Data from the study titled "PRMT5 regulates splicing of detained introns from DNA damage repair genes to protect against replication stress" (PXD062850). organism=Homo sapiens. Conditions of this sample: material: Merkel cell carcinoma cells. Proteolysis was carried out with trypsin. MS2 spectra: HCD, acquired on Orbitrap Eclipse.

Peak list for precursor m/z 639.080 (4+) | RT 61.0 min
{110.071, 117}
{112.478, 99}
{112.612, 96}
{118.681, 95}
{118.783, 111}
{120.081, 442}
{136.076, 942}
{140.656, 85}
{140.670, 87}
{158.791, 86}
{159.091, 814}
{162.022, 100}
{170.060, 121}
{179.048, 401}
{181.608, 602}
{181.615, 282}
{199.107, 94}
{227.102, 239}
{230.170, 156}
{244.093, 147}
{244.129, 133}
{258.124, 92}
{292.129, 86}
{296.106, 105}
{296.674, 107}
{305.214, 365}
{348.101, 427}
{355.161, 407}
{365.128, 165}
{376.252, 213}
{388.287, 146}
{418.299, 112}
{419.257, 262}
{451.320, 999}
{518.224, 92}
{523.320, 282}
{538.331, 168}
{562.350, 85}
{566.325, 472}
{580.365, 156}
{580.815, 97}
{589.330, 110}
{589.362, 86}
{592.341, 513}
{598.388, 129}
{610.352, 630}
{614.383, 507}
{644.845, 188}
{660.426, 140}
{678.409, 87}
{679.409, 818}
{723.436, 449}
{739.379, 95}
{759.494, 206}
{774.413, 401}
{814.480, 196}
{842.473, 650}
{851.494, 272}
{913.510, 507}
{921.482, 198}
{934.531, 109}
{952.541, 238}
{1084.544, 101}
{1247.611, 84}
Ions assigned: 451.320 y1+ +K(tmtpro); 614.383 y2+ +Y; 774.413 y3+ +C(cam); 921.482 y4+ +F; 1084.544 y5+ +Y; 1247.611 y6+ +Y; 376.252 b1+ +(tmtpro)-A; 523.320 b2+ +F; 610.352 b3+ +S; 723.436 b4+ +I; 851.494 b5+ +Q; 952.541 b6+ +T; 592.341 b3-H2O+; 934.531 b6-H2O+; 355.161 internal PEQ; 518.224 internal PEQY; 120.081 immonium F; 136.076 immonium Y; 305.214 intact tag
Putative IDs:
* (tmtpro)-AFSIQTPEQYYFC(cam)YK(tmtpro)	99%
Elemental formula: C108[13C]14H175N21[15N]4O32S
Calculated mass: 2552.2907 Da
Share of listed intensity explained: 43%
Bond coverage: 12 of 14
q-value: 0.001
Source protein: Tyrosine-protein phosphatase non-receptor type 9 (PTPN9, P43378)
Precursor neutral mass: 2552.291 Da
Residues whose order the peaks leave open: P7-Q9